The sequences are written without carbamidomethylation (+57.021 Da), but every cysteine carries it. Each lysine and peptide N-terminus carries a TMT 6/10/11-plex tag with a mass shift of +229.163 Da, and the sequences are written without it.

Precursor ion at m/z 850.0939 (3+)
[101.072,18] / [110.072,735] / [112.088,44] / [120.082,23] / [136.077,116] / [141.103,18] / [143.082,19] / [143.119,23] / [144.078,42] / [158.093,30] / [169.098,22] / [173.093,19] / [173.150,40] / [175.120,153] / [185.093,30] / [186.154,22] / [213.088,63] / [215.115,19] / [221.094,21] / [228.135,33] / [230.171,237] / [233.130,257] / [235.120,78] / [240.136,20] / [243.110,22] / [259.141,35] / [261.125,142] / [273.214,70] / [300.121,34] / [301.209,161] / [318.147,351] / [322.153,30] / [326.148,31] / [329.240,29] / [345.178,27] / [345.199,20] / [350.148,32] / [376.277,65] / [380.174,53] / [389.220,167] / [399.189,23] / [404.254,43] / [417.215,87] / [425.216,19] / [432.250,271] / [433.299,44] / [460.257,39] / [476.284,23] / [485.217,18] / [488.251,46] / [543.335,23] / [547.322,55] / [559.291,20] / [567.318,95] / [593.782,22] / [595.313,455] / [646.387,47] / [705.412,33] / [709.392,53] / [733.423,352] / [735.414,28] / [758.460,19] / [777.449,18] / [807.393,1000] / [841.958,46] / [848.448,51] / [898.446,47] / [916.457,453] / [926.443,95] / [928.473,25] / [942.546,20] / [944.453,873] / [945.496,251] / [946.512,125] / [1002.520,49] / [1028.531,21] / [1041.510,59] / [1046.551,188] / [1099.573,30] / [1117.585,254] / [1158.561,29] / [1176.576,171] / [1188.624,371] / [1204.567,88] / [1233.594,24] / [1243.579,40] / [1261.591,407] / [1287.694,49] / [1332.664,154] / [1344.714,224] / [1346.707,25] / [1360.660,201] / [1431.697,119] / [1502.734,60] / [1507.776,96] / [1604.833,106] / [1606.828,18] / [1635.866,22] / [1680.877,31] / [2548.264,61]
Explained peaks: y1 +R 175.120, y4 +SIT 476.284, y5 +A 547.322, y6 +V 646.387, y7 +S 733.423, y8 +D 848.448, y9 +P 945.496, y10 +T 1046.551, y11 +A 1117.585, y12 +A 1188.624, y13 +V 1287.694, y14 +G 1344.714, y15 +Y 1507.776, y16 +P 1604.833, b1 +A 301.209, b2 +M 432.250, b3 +Y 595.313, b5 +PD 807.393, b6 +H 944.453, b7 +P 1041.510, b8 +Y 1204.567, b9 +G 1261.591, b10 +V 1360.660, b11 +A 1431.697, b12 +A 1502.734, y1-NH3 158.093, y2-NH3 259.141, y9-NH3 928.473, y10-H2O 1028.531, y11-H2O 1099.573, b6-H2O 926.443, b8-H2O++ 593.782, b9-H2O 1243.579, a1 273.214, a2 404.254, a3 567.318, a6 916.457, a8 1176.576, a9 1233.594, a10 1332.664, precursor 2548.264, AA internal 143.082, AT internal 173.093, PD-CO internal 185.093, PD internal 213.088, YG internal 221.094, GVA internal 228.135, YP-CO internal 233.130, HP internal 235.120, YP internal 261.125, PDS internal 300.121, PYG internal 318.147, SVAS internal 345.178, PDH internal 350.148, PDSV internal 399.189, PYGV internal 417.215, PYGVA internal 488.251, PYGVAA internal 559.291, imm. H 110.072, imm. R-NH3 112.088, imm. Y 136.077, tag ion 230.171
Top hit: AMYPDHPYGVAATPDSVASITR
ID confidence: secure
Mods: only the fixed ones | Formula: C110[13C]4H175N28[15N]O35S | Precursor error: -1.3 ppm | Share of listed intensity explained: 88% | Cleavages seen: 18 of 21 | Species: Cupriavidus necator | Observed mass: 2547.260 Da | Order taken from the database: P4-D5, S19-T21

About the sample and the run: Organism of origin: Cupriavidus necator H16. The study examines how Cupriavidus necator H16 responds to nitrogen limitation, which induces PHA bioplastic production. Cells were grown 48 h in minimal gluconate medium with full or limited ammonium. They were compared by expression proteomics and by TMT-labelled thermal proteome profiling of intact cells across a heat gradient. Recorded for this sample: strain: H16; material: cells. The protease here was trypsin. The mass spectrometer used for acquisition was Q Exactive. The peak lists were processed by MaxQuant, which moves fragments of known charge to their 1+ m/z.